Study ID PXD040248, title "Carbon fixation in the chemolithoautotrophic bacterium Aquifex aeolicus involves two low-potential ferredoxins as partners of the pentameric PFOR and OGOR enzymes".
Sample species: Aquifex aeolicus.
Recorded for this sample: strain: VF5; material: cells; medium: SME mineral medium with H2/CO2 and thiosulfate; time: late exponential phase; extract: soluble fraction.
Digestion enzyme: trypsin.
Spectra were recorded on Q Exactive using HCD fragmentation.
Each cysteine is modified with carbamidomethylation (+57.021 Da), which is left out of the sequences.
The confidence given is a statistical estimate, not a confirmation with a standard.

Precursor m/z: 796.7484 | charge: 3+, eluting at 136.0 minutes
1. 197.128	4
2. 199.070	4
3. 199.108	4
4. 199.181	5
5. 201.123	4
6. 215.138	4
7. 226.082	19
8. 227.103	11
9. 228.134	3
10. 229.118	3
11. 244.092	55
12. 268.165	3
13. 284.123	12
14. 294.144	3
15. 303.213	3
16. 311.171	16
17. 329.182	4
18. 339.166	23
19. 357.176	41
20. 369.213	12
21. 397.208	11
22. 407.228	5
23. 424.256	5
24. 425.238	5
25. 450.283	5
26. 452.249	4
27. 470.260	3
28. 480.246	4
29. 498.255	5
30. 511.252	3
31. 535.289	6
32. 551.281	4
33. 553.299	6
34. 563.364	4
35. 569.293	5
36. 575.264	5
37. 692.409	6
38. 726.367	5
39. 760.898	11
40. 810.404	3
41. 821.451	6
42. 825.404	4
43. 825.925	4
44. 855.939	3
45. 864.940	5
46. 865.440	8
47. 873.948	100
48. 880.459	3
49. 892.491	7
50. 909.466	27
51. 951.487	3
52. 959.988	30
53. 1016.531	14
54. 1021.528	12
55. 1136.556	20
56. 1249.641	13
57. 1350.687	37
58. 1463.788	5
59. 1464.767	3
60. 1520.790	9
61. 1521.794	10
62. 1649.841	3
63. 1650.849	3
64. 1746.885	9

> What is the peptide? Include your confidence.
  ENLITAPEGITLDEAEEIFRK (99%)

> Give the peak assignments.
197.128 (int. IT-H2O); 199.108 (int. PE-CO); 201.123 (int. LD-CO); 215.138 (int. IT); 226.082 (b2-H2O); 227.103 (int. PE); 228.134 (int. NL); 229.118 (int. LD); 244.092 (b2); 284.123 (int. PEG); 303.213 (y2); 329.182 (a3); 339.166 (b3-H2O); 357.176 (b3); 397.208 (int. PEGI); 450.283 (y3); 452.249 (b4-H2O); 470.260 (b4); 498.255 (int. PEGIT); 553.299 (b5-H2O); 563.364 (y4); 692.409 (y5); 760.898 (y13²⁺); 821.451 (y6); 864.940 (y15-H2O²⁺); 865.440 (y15-NH3²⁺); 873.948 (y15²⁺); 892.491 (y7); 909.466 (y16²⁺); 959.988 (y17²⁺); 1016.531 (y18²⁺); 1021.528 (y8); 1136.556 (y9); 1249.641 (y10); 1350.687 (y11); 1520.790 (y13); 1521.794 (y13+i); 1649.841 (y14); 1650.849 (y14+i); 1746.885 (y15)

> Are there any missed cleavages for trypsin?
The missed-cleavage count is 1, with no cut after R20.